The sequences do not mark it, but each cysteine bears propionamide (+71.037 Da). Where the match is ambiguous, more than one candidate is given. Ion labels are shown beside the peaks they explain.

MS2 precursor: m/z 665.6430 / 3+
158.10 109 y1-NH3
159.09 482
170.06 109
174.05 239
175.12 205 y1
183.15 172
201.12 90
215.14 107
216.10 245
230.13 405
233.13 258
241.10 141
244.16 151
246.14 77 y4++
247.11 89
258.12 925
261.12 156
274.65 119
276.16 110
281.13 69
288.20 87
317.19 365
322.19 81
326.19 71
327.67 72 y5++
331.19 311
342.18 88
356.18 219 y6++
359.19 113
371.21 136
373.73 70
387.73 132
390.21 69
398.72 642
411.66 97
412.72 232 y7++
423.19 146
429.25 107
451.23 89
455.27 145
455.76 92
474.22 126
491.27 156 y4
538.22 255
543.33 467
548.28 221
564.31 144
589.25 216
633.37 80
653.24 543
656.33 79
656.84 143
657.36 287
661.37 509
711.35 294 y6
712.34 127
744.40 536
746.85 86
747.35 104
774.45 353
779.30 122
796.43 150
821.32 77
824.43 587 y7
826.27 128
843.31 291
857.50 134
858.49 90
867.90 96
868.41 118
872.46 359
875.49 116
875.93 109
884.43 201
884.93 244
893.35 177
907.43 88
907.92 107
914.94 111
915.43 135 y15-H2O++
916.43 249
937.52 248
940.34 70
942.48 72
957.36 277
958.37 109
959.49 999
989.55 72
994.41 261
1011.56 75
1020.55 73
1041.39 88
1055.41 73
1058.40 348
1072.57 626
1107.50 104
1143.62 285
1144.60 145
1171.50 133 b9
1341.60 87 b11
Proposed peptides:
* M[+15.9949]DIEAYFERIGYQSTR (medium, 65%)
Apparently also in the isolation window: WALSQSNPSALR (2+, m/z 665.35): 288.20 -> y2, 371.21 -> b3, 543.33 -> y5, 744.40 -> y7, 872.46 -> y8, 884.43 -> b8, 959.49 -> y9, 1072.57 -> y10, 1143.62 -> y11

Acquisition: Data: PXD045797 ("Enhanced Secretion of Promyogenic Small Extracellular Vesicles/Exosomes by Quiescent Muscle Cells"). This one is from Mus musculus. Experimental condition: strain: C2C12A2 myoblast subclone; material: small extracellular vesicles (exosomes) from culture supernatant; extract: ultracentrifugation exosome pellet, SDS-PAGE in-gel trypsin digest. Enzyme: trypsin. Note that the data were acquired on Orbitrap Exploris 240 with HCD fragmentation.